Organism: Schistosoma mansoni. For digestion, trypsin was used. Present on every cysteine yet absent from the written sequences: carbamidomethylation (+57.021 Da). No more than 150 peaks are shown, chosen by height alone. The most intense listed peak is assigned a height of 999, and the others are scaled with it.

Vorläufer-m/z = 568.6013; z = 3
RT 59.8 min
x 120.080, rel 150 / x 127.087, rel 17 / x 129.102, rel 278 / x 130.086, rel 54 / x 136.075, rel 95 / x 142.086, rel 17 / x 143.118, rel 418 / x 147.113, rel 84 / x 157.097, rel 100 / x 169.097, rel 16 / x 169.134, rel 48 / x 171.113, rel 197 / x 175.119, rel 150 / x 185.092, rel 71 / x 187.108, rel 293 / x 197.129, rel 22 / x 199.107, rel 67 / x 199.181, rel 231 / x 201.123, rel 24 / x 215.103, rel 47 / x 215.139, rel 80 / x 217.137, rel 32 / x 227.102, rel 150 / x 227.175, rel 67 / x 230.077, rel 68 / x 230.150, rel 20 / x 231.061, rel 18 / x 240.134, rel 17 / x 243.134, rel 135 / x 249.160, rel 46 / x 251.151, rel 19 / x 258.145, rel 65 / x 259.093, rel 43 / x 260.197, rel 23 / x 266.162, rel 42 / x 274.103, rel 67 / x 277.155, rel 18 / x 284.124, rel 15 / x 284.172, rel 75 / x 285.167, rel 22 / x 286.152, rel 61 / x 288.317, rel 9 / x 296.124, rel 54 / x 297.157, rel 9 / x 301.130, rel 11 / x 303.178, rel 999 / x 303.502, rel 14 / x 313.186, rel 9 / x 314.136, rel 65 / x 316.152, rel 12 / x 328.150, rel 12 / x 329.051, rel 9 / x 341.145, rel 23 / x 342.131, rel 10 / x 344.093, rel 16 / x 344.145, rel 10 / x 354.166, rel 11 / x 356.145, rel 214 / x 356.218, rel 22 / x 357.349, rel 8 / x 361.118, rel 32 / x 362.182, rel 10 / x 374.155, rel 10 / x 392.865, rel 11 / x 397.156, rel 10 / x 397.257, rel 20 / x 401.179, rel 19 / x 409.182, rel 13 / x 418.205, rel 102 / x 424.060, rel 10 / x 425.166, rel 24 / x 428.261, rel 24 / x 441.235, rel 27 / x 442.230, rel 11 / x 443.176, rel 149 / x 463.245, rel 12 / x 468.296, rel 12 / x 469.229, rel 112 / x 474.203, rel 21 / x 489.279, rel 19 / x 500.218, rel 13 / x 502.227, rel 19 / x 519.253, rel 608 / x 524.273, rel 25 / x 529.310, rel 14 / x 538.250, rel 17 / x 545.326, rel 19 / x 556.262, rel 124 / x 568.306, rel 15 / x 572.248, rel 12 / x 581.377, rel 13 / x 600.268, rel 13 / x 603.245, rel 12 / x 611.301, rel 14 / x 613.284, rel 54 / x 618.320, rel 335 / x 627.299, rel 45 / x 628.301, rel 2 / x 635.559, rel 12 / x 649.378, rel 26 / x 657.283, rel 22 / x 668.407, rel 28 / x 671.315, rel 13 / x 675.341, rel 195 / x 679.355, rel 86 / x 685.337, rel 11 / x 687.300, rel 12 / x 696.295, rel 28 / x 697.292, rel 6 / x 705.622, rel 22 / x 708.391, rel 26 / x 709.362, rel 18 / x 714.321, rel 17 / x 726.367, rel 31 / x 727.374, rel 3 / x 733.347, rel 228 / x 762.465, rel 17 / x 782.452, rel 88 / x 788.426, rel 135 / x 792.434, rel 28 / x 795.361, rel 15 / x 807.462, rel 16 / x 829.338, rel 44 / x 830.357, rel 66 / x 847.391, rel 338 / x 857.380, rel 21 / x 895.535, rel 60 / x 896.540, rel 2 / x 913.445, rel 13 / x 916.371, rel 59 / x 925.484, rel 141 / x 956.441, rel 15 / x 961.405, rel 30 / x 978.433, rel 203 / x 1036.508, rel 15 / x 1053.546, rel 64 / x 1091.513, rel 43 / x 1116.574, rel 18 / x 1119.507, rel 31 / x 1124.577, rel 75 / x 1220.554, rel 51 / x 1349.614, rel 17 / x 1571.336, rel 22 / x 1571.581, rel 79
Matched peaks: y1 +R 175.119, y2 +Q 303.178, y3 +D 418.205, y4 +T 519.253, y5 +V 618.320, y6 +D 733.347, y7 +N 847.391, y8 +M 978.433, y9 +L 1091.513, y10 +E 1220.554, b2 +AV 171.113, b3 +S 258.145, b6 +PEE 613.284, b7 +L 726.367, y2-H2O 285.167, y2-NH3 286.152, y3-NH3 401.179, y4-NH3 502.227, y7-NH3 830.357, y8-NH3 961.405, b3-H2O 240.134, a2 143.118, a3 230.150, int(SP-CO) 157.097, int(VS-H2O) 169.097, int(SP) 185.092, int(VS) 187.108, int(PE-CO) 199.107, int(VT) 201.123, int(DV) 215.103, int(EL-CO) 215.139, int(PE) 227.102, int(ND) 230.077, int(EL) 243.134, int(EE) 259.093, int(SPE-H2O) 296.124, int(SPE) 314.136, int(DVT) 316.152, int(PEE) 356.145, int(MND) 361.118, int(SPEE) 443.176, int(PEEL) 469.229, int(LMND) 474.203, int(PEELM) 600.268, b7 isotope 727.374
Top hit: AVSPEELMNDVTDQR, firm, 99%
Formula: C69H114N20O28S; Matched intensity: 62%; Bond coverage: 12 of 14; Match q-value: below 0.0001; Precursor neutral mass: 1702.782 Da; Order taken from the database: A1-V2, P4-E5
Likely co-fragmented peptide: LILEIAQHLGENTVR, charge 3, m/z 569.32; its peaks: b2 227.175, y4 489.279, y6 675.341, y7 788.426, y8 925.484, y9 1053.546, y10 1124.577